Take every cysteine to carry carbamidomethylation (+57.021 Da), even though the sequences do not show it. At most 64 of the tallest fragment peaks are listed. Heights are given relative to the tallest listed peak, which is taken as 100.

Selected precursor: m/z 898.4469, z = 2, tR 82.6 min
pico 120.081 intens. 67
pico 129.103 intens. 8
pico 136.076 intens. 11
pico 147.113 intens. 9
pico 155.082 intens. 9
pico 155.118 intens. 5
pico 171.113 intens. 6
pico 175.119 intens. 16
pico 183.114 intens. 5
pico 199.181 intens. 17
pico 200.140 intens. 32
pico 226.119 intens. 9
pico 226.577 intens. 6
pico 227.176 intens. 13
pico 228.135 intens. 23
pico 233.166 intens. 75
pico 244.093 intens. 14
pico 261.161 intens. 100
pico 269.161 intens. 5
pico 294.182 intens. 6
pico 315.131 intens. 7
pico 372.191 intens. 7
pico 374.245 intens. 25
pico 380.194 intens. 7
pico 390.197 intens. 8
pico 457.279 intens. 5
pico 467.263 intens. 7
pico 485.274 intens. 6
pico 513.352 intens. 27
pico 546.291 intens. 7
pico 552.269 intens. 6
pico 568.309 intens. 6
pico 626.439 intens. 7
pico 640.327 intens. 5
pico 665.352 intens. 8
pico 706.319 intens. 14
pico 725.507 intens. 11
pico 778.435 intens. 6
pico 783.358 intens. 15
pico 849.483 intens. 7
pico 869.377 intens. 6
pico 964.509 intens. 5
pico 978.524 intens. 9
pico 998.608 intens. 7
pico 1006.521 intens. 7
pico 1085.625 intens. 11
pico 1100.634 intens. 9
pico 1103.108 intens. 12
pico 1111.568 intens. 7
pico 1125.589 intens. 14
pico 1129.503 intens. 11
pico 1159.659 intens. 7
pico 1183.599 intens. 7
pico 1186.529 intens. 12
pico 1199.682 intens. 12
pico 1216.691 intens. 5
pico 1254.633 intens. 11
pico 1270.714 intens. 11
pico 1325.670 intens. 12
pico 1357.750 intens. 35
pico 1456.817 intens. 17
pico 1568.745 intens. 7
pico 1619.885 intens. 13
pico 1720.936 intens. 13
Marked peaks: y(1) +K at 147.113, y(2) +F at 294.182, y(4) +Q[Deamidated]E at 552.269, y(5) +L at 665.352, y(6) +L at 778.435, y(7) +A at 849.483, y(8) +E at 978.524, y(9) +F at 1125.589, y(10) +E at 1254.633, y(11) +A at 1325.670, y(13) +NE at 1568.745, b(2) +NL at 228.135, y(1)-H2O at 129.103, a(2) at 200.140, int NEA at 315.131, imm(F) at 120.081
Best match: NLNEAEFEALLQ[Deamidated]EFK
How sure: 0.98
Mods: deamidation on Q12
Monoisotopic mass: 1794.8676 Da
Explained intensity: 26%
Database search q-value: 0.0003
From protein: Magnesium-protoporphyrin IX monomethyl ester [oxidative] cyclase, chloroplastic (CRD1, Q9M591)
Protein positions: 89-103
Precursor neutral mass: 1794.879 Da
Order taken from the database: N1-L2, N3-E4, Q12-E13

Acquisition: Organism: Arabidopsis thaliana. Recorded for this sample: strain: Col-0; genotype: wild type; treatment: 15N metabolic labelling. The peptides come from proteins digested with trypsin. Instrument: Orbitrap Exploris 240, HCD.